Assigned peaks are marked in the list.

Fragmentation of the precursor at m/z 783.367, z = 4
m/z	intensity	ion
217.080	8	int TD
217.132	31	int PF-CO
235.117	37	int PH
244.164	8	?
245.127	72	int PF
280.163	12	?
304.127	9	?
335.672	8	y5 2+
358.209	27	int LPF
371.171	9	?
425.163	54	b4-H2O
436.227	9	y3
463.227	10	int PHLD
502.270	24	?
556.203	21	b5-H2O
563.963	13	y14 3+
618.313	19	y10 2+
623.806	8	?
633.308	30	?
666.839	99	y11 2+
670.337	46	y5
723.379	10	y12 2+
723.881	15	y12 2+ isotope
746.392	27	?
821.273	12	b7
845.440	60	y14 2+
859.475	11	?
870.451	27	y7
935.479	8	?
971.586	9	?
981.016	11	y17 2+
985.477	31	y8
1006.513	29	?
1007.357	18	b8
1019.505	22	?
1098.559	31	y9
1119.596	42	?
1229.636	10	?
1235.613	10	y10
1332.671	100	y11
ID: EPTDMC[+57.0215]SWYTGLPFIPHLDSLPHFNR
Reliability: 90%
Molecular formula: C143H204N36O40S2
Monoisotopic mass: 3129.4477 Da
Matched intensity: 75%
Backbone bonds with an ion: 12 of 25
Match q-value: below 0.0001
Protein: G1 to S phase transition 1, like (gspt1l, A0A671V8F5)
Precursor neutral mass: 3129.439 Da

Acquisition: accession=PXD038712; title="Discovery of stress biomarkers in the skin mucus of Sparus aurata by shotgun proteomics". The sample derives from Sparus aurata. Sample conditions: material: skin mucus; treatment: hypoxia. The peptides result from digestion with trypsin. Data acquired on Q Exactive.